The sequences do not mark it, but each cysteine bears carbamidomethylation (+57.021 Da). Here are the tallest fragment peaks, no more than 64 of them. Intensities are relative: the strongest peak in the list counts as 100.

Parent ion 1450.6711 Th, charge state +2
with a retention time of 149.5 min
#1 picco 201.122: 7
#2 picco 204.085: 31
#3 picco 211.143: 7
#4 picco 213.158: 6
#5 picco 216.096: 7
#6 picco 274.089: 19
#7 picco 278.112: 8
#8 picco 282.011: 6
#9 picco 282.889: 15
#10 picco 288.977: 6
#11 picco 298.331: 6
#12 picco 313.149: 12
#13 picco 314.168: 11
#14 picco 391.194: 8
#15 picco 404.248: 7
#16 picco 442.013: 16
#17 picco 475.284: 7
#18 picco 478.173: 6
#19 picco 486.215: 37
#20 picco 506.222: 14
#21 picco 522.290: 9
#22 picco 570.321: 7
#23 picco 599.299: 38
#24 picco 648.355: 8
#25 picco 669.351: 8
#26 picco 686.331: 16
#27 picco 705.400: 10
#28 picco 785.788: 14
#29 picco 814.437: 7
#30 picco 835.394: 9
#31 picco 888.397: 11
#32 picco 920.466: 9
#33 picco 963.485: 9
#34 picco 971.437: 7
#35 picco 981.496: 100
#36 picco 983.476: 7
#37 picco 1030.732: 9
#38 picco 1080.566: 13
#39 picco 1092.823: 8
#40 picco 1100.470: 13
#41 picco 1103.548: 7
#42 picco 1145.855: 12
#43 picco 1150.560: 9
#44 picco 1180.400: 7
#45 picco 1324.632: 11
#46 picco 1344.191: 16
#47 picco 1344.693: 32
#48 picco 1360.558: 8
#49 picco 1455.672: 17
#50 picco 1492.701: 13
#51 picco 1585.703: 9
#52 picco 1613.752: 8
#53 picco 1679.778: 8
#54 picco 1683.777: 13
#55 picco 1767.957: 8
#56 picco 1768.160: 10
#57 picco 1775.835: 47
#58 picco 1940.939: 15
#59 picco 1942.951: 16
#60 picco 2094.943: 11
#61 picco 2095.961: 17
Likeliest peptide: (+42.01)-TAVDGLSDSTEVVEMEDVPSQFFVEK (confidence 90%)
Mass error: -1.5 ppm
Matched intensity: 38%
Source protein: dipeptidyl-peptidase IV (DPP9, A0A671ULT1)
Position in protein: 26-51
Species: Sparus aurata
Precursor neutral mass: 2899.328 Da
Peak identities: 522.29 (y4); 669.35 (y5); 981.50 (y8); 1080.57 (y9); 1324.63 (y11); 1455.67 (y12); 1683.78 (y14); 314.17 (b3); 486.22 (b5); 599.30 (b6); 686.33 (b7); 888.40 (b9); 963.49 (y8-H2O); 1100.47 (b11-H2O); 313.15 (internal-PSQ)

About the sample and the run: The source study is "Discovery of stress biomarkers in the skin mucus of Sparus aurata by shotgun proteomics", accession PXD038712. Source organism: Sparus aurata. The sample: material: skin mucus; treatment: hypoxia. Digested with trypsin. Instrument = Q Exactive.